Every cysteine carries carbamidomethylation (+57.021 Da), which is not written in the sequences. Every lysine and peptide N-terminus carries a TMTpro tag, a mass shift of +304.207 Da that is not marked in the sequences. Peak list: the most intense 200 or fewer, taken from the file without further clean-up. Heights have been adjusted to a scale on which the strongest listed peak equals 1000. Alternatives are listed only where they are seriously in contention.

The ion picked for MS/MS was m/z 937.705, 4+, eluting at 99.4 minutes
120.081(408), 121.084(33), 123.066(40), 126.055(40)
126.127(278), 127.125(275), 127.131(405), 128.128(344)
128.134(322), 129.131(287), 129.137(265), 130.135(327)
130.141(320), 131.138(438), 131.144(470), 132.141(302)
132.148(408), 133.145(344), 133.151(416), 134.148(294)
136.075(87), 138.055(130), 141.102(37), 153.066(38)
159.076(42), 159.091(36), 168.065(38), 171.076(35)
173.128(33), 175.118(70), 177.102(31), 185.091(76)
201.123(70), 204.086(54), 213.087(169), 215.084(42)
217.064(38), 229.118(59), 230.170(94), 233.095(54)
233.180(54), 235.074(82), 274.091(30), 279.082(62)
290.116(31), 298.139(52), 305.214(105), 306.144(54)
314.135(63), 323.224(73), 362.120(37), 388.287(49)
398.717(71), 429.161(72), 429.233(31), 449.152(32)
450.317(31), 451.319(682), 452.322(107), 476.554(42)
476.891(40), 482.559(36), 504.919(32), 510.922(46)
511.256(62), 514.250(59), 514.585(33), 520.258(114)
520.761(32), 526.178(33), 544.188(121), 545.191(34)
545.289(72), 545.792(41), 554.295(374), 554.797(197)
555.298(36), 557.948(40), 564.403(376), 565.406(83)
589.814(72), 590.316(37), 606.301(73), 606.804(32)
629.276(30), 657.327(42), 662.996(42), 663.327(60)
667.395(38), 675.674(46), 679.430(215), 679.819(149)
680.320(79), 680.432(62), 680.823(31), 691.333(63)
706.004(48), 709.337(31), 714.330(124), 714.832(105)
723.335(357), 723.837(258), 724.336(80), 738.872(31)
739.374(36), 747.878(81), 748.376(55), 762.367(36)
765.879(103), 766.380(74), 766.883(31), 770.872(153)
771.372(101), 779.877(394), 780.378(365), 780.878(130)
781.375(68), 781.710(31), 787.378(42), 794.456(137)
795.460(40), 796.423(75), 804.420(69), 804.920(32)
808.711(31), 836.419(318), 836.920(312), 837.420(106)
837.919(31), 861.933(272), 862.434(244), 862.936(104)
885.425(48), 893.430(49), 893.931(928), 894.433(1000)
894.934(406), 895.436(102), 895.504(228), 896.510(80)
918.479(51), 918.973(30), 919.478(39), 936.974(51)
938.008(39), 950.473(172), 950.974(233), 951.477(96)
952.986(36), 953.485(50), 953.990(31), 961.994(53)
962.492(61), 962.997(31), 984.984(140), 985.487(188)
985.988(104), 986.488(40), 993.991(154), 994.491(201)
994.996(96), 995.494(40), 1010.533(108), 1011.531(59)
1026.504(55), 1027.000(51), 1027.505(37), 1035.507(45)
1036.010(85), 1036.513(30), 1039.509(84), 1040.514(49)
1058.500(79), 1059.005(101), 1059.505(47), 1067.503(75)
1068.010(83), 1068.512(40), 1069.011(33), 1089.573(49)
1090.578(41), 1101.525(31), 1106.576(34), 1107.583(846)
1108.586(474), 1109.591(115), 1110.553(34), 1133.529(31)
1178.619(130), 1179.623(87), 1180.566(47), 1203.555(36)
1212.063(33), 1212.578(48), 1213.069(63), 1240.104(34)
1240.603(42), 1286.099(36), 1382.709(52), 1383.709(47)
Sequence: YRGDQDATM(ox)SILDISM(ox)MTGFAPDTDDLK (85%) or YRGDQDATM(ox)SILDISMM(ox)TGFAPDTDDLK (15%)
The doubt is over which residue is modified.
Modifications: oxidation on M9 and oxidation on M16 | Backbone bonds with an ion: 22 of 27 | Precursor neutral mass: 3746.791 Da
Peaks accounted for (best match): b13(2+) isotope = 894.433, b13(2+) = 893.931, y7 = 1107.583, y1 = 451.319, y7 isotope = 1108.586, tag reporter = 131.144, tag reporter = 131.138, tag reporter = 133.151, imm. F = 120.081, tag reporter = 132.148, b13(2+) 2nd isotope = 894.934, tag reporter = 127.131, b11(2+) = 779.877, y2 = 564.403, y7(2+) = 554.295, b11(2+) isotope = 780.378, b10(2+) = 723.335, tag reporter = 128.128, tag reporter = 133.145, tag reporter = 130.135, tag reporter = 128.134, tag reporter = 130.141, b12(2+) = 836.419, b12(2+) isotope = 836.920, tag reporter = 132.141, tag reporter = 134.148, tag reporter = 129.131, tag reporter = 126.127, tag reporter = 127.125, tag reporter = 129.137, b10(2+) isotope = 723.837, b14(2+) isotope = 950.974, y5 = 895.504, y3 = 679.430, b15(2+) isotope = 994.491, y7(2+) isotope = 554.797, b15-H2O(2+) isotope = 985.487, b14(2+) = 950.473, int. PD = 213.087, b15(2+) = 993.991, b11-H2O(2+) = 770.872, b9(2+) = 679.819, b15-H2O(2+) = 984.984, y4 = 794.456, b11(2+) 2nd isotope = 780.878, y8 = 1178.619, b10-H2O(2+) = 714.330, int. PDTDD = 544.188, y7 2nd isotope = 1109.591, b6(2+) = 520.258, y6 = 1010.533, y1 isotope = 452.322, b12(2+) 2nd isotope = 837.420, cleaved tag = 305.214, b10-H2O(2+) isotope = 714.832, b15-H2O(2+) 2nd isotope = 985.988, b13(2+) 3rd isotope = 895.436, b11-H2O(2+) isotope = 771.372, b16-H2O(2+) isotope = 1059.005, b15(2+) 2nd isotope = 994.996, b14(2+) 2nd isotope = 951.477, imm. Y = 136.075, y8 isotope = 1179.623, b6 = 1039.509, b16(2+) isotope = 1068.010, y2 isotope = 565.406, int. M(ox)S = 235.074, y5 isotope = 896.510, b10(2+) 2nd isotope = 724.336, b9(2+) isotope = 680.320, b16-H2O(2+) = 1058.500, int. PD-CO = 185.091, b4 = 796.423, b16(2+) = 1067.503, b8(2+) = 606.301, int. PDTD = 429.161, y8(2+) = 589.814, y7-H2O(2+) = 545.289, b4(2+) = 398.717, int. SI = 201.123, b11(2+) 3rd isotope = 781.375, int. PDT = 314.135, int. M(ox)M = 279.082, y3 isotope = 680.432, b6-H2O(2+) = 511.256, int. LD = 229.118, y6 isotope = 1011.531, int. TGF = 306.144, int. MT = 233.095, y10 = 1382.709, b6 isotope = 1040.514, y7-H2O = 1089.573, b13-NH3(2+) = 885.425, b16-H2O(2+) 2nd isotope = 1059.505, y10 isotope = 1383.709, int. TG = 159.076, int. MT-H2O = 215.084, y7-H2O isotope = 1090.578, y7-H2O(2+) isotope = 545.792, b15(2+) 3rd isotope = 995.494, b16(2+) 2nd isotope = 1068.512, y4 isotope = 795.460, b15-H2O(2+) 3rd isotope = 986.488, int. M(ox)S-H2O = 217.064, y8(2+) isotope = 590.316, b19-NH3(2+) = 1203.555, y7(2+) 2nd isotope = 555.298, int. PDTDD isotope = 545.191, b7 = 1110.553, b16(2+) 3rd isotope = 1069.011, b19(2+) = 1212.063, imm. F isotope = 121.084, int. SI-CO = 173.128, b8(2+) isotope = 606.804, b6(2+) isotope = 520.761, b9(2+) 2nd isotope = 680.823, int. MTG = 290.116, int. SILD = 429.233, b12(2+) 3rd isotope = 837.919

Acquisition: This sample is of Homo sapiens origin. Protease used: trypsin. Which instrument and fragmentation? Orbitrap Exploris 480 and HCD.